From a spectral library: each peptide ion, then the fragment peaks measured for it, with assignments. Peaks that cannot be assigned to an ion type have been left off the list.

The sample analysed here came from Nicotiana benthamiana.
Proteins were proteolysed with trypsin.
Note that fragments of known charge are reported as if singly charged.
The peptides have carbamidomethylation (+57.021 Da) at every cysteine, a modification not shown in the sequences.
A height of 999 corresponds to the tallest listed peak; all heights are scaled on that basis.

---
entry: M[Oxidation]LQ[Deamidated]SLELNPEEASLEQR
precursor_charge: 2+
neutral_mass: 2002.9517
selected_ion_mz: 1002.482
MZ: [1614.795, 1527.766, 1414.681, 1396.667, 1285.638, 1172.554, 1155.527, 1058.511, 961.461, 946.454, 832.415, 814.404, 719.328, 703.373, 701.319, 632.337, 590.285, 572.274, 562.290, 545.305, 477.201, 459.191, 432.221, 390.169, 372.159, 326.171, 303.177, 261.127, 243.134, 233.132, 228.134, 197.128, 175.119]
intensity: [119, 46, 231, 31, 319, 493, 51, 999, 45, 34, 112, 46, 133, 128, 30, 98, 59, 89, 46, 28, 94, 79, 69, 341, 30, 44, 94, 292, 36, 159, 68, 55, 70]
assignment: ["y14", "y13", "y12", "y12-H2O", "y11", "b10", "b10-NH3", "y9", "y8", "b8", "b7", "b7-H2O", "b6", "y6", "b6-H2O", "y5", "b5", "b5-H2O", "a5", "y4", "b4", "b4-H2O", "y3", "b3", "b3-H2O", "b3-CH4SO", "y2", "b2", "int. LQ[Deamidated]", "a2", "int. LN", "b2-CH4SO", "y1"]
Certainty: 99%

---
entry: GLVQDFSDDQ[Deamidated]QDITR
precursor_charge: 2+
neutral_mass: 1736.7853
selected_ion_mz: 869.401
MZ: [1468.619, 1451.593, 1450.609, 1340.561, 1322.542, 1225.533, 1078.465, 1060.451, 991.433, 876.406, 761.380, 660.335, 642.321, 632.337, 513.266, 504.278, 495.255, 391.162, 389.251, 343.161, 276.167, 270.181, 244.093, 228.134, 216.098, 175.119, 171.113, 143.118, 120.081, 101.071]
intensity: [236, 227, 283, 827, 78, 666, 999, 35, 386, 321, 231, 31, 38, 173, 68, 146, 31, 54, 208, 254, 214, 312, 184, 390, 33, 147, 421, 198, 185, 141]
assignment: ["y12", "y12-NH3", "y12-H2O", "y11", "y11-H2O", "y10", "y9", "y9-H2O", "y8", "y7", "y6", "b6", "b6-H2O", "y5", "b5", "y4", "b5-H2O", "int. QDF", "y3", "int. VQD", "y2", "b3", "int. QD", "int. VQ", "int. QD-CO", "y1", "b2", "a2", "imm F", "imm Q"]
Certainty: 95%